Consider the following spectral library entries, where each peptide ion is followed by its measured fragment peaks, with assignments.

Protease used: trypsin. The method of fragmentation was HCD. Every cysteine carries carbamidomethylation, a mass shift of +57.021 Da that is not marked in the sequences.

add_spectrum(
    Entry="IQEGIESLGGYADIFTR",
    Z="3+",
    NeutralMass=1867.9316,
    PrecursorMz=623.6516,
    peaks=[(1199.612,7.03,"y11+"),(1113.580,3.98),(999.490,100.00,"y9+"),(984.505,5.49,"b10+"),(982.474,4.18),(942.468,34.06,"y8+"),(885.447,20.43,"y7+"),(757.372,14.16,"b7+"),(739.362,18.30,"b7-H2O+"),(722.383,87.99,"y6+"),(721.355,3.83),(711.375,3.21),(670.342,9.16,"b6+"),(651.346,74.27,"y5+"),(644.290,3.24),(634.323,3.10,"y5-NH3+"),(626.280,4.74),(610.323,5.39),(609.253,3.31),(557.255,5.95),(541.300,11.86,"b5+"),(540.236,4.78),(539.252,3.70),(536.319,69.53,"y4+"),(513.304,7.12,"a5+"),(498.220,6.59),(497.240,4.81),(480.210,5.52),(464.179,5.63),(440.215,3.43),(429.204,6.48),(428.214,15.38,"b4+"),(423.235,36.18,"y3+"),(411.188,16.61,"b4-NH3+"),(410.206,3.40,"b4-H2O+"),(406.209,8.92,"y3-NH3+"),(383.193,14.54),(371.192,6.56,"b3+"),(370.185,6.54),(369.176,6.23),(350.134,6.74,"internal-YAD"),(315.130,7.57,"internal-QEG"),(312.154,5.34),(300.155,12.26,"internal-EGI"),(282.145,5.32,"internal-EGI-H2O"),(278.113,8.48,"internal-GGY"),(276.167,9.23,"y2+"),(259.139,7.82,"y2-NH3+"),(258.108,6.52,"internal-QE"),(254.150,5.12),(242.150,18.76,"b2+"),(235.108,3.52,"internal-YA"),(225.123,5.09,"b2-NH3+"),(221.092,5.76,"internal-GY"),(207.112,6.09,"internal-YA-CO"),(201.123,6.63,"internal-SL"),(199.071,4.11),(193.097,15.55,"internal-GY-CO"),(187.071,5.10,"internal-EG"),(181.061,3.09),(175.119,15.64,"y1+"),(173.129,7.28,"internal-SL-CO"),(171.113,5.91,"internal-GI"),(143.118,5.42,"internal-GI-CO")]
)
Estimated probability: 0.99

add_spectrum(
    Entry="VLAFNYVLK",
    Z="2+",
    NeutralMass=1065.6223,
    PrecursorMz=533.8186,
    peaks=[(1077.667,2.07),(967.561,15.60,"y8+"),(854.634,2.78),(854.476,69.68,"y7+"),(783.439,25.68,"y6+"),(708.363,2.52),(691.340,1.81,"b6-NH3+"),(680.380,2.81),(636.371,11.23,"y5+"),(595.285,13.87),(578.258,3.18),(567.295,7.32),(550.269,8.91),(544.277,2.37),(524.250,8.81,"internal-FNYV"),(522.329,7.76,"y4+"),(496.216,21.97,"internal-AFNY"),(490.270,1.83),(479.228,2.95),(468.224,14.65),(448.220,6.54),(446.241,1.52,"internal-LAFN"),(425.182,11.76,"internal-FNY"),(377.180,11.76,"internal-NYV"),(360.155,2.04),(359.265,12.90,"y3+"),(333.155,27.17,"internal-AFN"),(284.197,3.31,"b3+"),(278.113,9.02,"internal-NY"),(267.128,1.62),(263.140,2.25,"internal-YV"),(262.119,8.09,"internal-FN"),(260.197,11.16,"y2+"),(250.119,6.39,"internal-NY-CO"),(242.187,1.96,"y2-H2O+"),(238.654,1.21),(235.144,1.53,"internal-YV-CO"),(219.113,6.42,"internal-AF"),(213.159,40.01,"b2+"),(191.118,3.39,"internal-AF-CO"),(185.179,2.46),(185.165,100.00,"a2+"),(185.148,2.53),(185.128,2.30,"internal-LA"),(157.134,5.32,"internal-LA-CO"),(147.112,6.48,"y1+")]
)
Estimated probability: 0.99

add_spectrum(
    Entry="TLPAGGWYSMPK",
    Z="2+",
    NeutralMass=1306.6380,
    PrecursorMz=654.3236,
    peaks=[(1178.934,4.79),(1122.541,26.17),(1121.553,27.27),(1120.506,5.25),(1093.510,41.99,"y10+"),(998.453,7.45),(996.455,62.26,"y9+"),(974.474,31.79),(925.419,78.12,"y8+"),(919.434,30.00),(918.472,5.75),(917.454,13.11),(892.424,5.08),(868.404,5.06,"y7+"),(850.347,6.81),(847.018,4.04),(840.704,5.01),(832.354,6.76),(822.359,4.15),(821.274,4.72),(811.390,6.40,"y6+"),(789.408,6.45),(788.420,21.22),(774.357,7.10),(746.033,4.54),(719.311,5.62),(701.308,6.05),(673.420,4.17),(669.281,4.42),(632.276,4.54),(625.305,14.01,"y5+"),(616.371,6.40),(604.288,4.99),(590.324,5.68),(589.240,4.39),(552.268,4.22),(547.261,74.90,"y10++"),(543.239,4.32),(483.200,4.77),(469.221,6.88,"internal-PAGGW"),(462.238,16.16,"y4+"),(460.220,6.34),(441.223,5.03),(432.245,14.71),(361.225,4.08),(333.178,18.64),(283.140,5.31,"internal-PAGG"),(262.142,5.55),(251.102,7.37,"internal-YS"),(244.165,54.49,"y2+"),(242.150,12.54),(226.155,7.97,"y2-H2O+"),(226.119,4.27,"internal-PAG"),(215.138,15.06,"b2+"),(205.097,6.62),(187.144,100.00,"a2+"),(187.128,4.51),(185.128,18.82),(175.119,5.65),(171.112,7.32),(169.097,30.18,"internal-PA"),(157.134,50.20),(147.112,7.81,"y1+"),(141.102,39.92,"internal-PA-CO")]
)
Estimated probability: 0.99

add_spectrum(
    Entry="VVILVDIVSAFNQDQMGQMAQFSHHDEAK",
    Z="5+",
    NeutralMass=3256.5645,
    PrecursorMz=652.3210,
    peaks=[(1485.648,13.00,"y13+"),(1300.559,20.00),(1169.534,38.11,"y10+"),(1098.497,20.79,"y9+"),(1081.484,12.59),(1051.443,22.05,"y18++"),(1043.431,13.57),(1032.571,11.09),(994.427,17.53,"y17++"),(985.904,29.54,"y17-NH3++"),(970.437,44.31,"y8+"),(952.411,15.49),(930.394,39.33,"y16++"),(872.883,17.30,"y15++"),(864.869,36.43,"y15-NH3++ isotope"),(864.365,29.13,"y15-NH3++"),(823.366,42.04,"y7+"),(808.851,48.17,"y14++"),(752.489,45.12,"b7+"),(743.833,84.08,"y13++ isotope"),(743.331,71.19,"y13++"),(736.332,24.37,"y6+"),(735.806,13.89),(734.823,10.97,"y13-NH3++"),(715.318,12.71),(706.308,17.25,"y12-NH3++"),(639.407,100.00,"b6+"),(599.281,35.28,"y5+"),(585.268,25.78,"y10++"),(554.355,18.54),(541.243,12.81,"y9-NH3++"),(540.341,43.46),(524.382,24.13,"b5+"),(505.202,12.27,"internal-FNQD"),(462.219,19.31,"y4+"),(441.271,51.03,"internal-ILVD"),(427.256,18.03,"internal-VDIV"),(425.312,54.74,"b4+"),(411.294,12.31),(397.318,11.79,"a4+"),(358.135,13.26,"internal-NQD"),(347.194,15.33,"y3+"),(329.184,18.90,"y3-H2O+"),(328.186,47.75,"internal-LVD"),(326.245,16.92,"internal-VIL"),(317.128,25.68,"internal-QMG"),(312.228,74.46,"b3+"),(262.119,24.43,"internal-FN"),(244.092,22.19,"internal-QD"),(243.110,17.61,"internal-NQ"),(229.118,10.74,"internal-DI"),(227.175,29.69,"internal-IL"),(226.082,14.01),(218.150,23.58,"y2+"),(213.159,13.44,"internal-VI"),(201.123,13.00,"y2-NH3+"),(199.180,20.83,"internal-IL-CO"),(199.144,74.27,"b2+"),(191.118,11.46),(186.087,20.86,"internal-GQ"),(185.164,15.86,"internal-VI-CO"),(171.149,76.22,"a2+"),(159.076,11.80,"internal-SA"),(147.113,15.15,"y1+")]
)
Estimated probability: 0.99

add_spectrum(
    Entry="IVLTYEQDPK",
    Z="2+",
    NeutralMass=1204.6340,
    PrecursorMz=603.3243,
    peaks=[(1092.559,9.09,"y9+"),(993.487,62.45,"y8+"),(976.463,8.95,"y8-NH3+"),(975.441,20.84),(974.434,13.75),(922.469,4.07),(911.448,19.07),(910.434,16.65),(890.380,3.03),(880.401,41.06,"y7+"),(875.357,13.66),(858.455,7.22),(811.366,17.14),(809.366,7.60),(779.354,28.76,"y6+"),(764.342,2.27),(750.329,17.30),(662.340,3.40),(641.302,2.47),(637.244,9.00),(616.293,16.77,"y5+"),(606.315,2.22),(598.286,2.45,"y5-H2O+"),(563.259,2.70),(536.197,16.98,"internal-YEQD"),(507.245,3.44,"internal-LTYE"),(494.226,2.75),(487.249,13.95,"y4+"),(470.224,3.97,"y4-NH3+"),(469.241,2.40,"y4-H2O+"),(442.192,2.36),(434.230,3.09),(421.170,3.49,"internal-YEQ"),(394.162,2.25,"internal-TYE"),(379.202,8.17),(373.132,3.07,"internal-EQD"),(360.192,7.58),(359.194,7.99,"y3+"),(355.125,7.10,"internal-EQD-H2O"),(326.245,3.56,"b3+"),(319.152,2.18),(293.113,7.32,"internal-YE"),(285.155,8.83),(268.128,2.63),(265.119,8.74,"internal-TY"),(248.160,8.15),(244.165,79.25,"y2+"),(244.093,2.45,"internal-QD"),(240.134,2.32),(237.123,4.06,"internal-TY-CO"),(230.113,52.88),(226.155,10.23,"y2-H2O+"),(215.139,10.91,"internal-LT"),(213.179,3.79),(213.160,66.02,"b2+"),(212.103,2.75),(202.118,2.90),(195.076,12.48),(187.144,7.72,"internal-LT-CO"),(185.165,100.00,"a2+"),(185.148,2.50),(172.071,2.63),(147.112,11.08,"y1+"),(142.123,2.29)]
)
Estimated probability: 0.99

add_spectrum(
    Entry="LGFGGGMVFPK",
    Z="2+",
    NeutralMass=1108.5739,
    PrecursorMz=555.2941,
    peaks=[(1089.095,4.38),(996.491,46.41,"y10+"),(963.526,38.72),(939.479,14.81,"y9+"),(876.495,41.99),(792.407,100.00,"y8+"),(747.448,61.33),(736.383,16.02),(735.393,31.69,"y7+"),(725.358,4.85),(692.353,4.24),(678.369,13.04,"y6+"),(617.367,5.54),(606.270,7.45),(600.382,37.28),(578.272,4.68),(549.252,8.39),(529.345,26.44),(526.239,5.85),(521.258,8.37),(504.226,6.68),(490.302,7.87,"y4+"),(450.179,4.14),(422.183,3.95),(416.263,18.51),(402.178,14.04),(391.233,41.89,"y3+"),(374.187,12.90),(369.181,3.84),(364.153,4.96),(356.180,4.97),(346.141,15.38),(288.203,8.34),(275.871,3.79),(272.124,5.14),(245.132,4.37),(244.165,77.59,"y2+"),(242.151,4.41),(235.108,7.96),(231.112,4.06),(229.119,4.47),(228.135,4.27),(226.155,6.70,"y2-H2O+"),(217.097,15.47),(217.080,4.27),(215.139,4.16),(214.118,3.73),(207.112,22.97),(205.097,7.87,"internal-GF"),(201.123,4.50),(199.107,4.08),(199.071,6.40),(197.128,7.08),(189.102,3.85),(189.086,4.58),(177.102,27.37,"internal-GF-CO"),(175.119,18.90),(171.112,24.67,"b2+"),(171.076,3.84),(169.133,6.87),(162.091,6.41),(159.091,4.54),(147.113,30.22,"y1+"),(143.117,19.93,"a2+")]
)
Estimated probability: 0.99